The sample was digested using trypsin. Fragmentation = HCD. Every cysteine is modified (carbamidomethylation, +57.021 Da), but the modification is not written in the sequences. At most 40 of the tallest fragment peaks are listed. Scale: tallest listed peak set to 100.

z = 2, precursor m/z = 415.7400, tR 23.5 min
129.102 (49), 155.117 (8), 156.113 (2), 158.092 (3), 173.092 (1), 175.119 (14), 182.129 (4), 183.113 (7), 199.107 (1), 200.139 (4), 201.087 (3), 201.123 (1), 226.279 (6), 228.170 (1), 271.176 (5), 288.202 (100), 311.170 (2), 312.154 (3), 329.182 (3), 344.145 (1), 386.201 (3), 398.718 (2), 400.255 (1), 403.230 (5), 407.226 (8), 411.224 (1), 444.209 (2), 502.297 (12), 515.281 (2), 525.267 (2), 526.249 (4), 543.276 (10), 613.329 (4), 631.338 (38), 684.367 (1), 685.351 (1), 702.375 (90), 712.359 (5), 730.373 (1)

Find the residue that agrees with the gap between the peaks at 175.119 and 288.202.
For a gap of 113.083, the match is leucine or isoleucine (L/I), with residue mass 113.084.

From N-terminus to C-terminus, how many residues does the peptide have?
7 residues in total.

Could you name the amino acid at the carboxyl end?
Arginine, written R.

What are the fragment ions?
y2 (288.202) | y6 (702.375) | y5 (631.338) | y1 (175.119) | y4 (502.297) | b5 (543.276) | parent-NH3(2+) (407.226) | b2-NH3 (183.113) | y3 (403.230) | y2-NH3 (271.176) | b5-NH3 (526.249) | y5-H2O (613.329) | b2 (200.139) | b2-H2O (182.129) | internal AE (201.087) | y1-NH3 (158.092) | b3 (329.182) | b3-NH3 (312.154) | y3-NH3 (386.201) | b3-H2O (311.170) | a5 (515.281) | b5-H2O (525.267) | y6-NH3 (685.351) | b4-NH3 (411.224) | internal EVD (344.145) | y6-H2O (684.367) | internal AE-CO (173.092)

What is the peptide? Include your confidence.
KAEVDLR, probability 99%

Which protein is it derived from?
Small ribosomal subunit protein uS13 (RPS18, P49202, Chlamydomonas reinhardtii), residues 48 to 54 (not unique: other genes encoding it, 1).

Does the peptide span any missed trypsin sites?
1 skipped, after K1.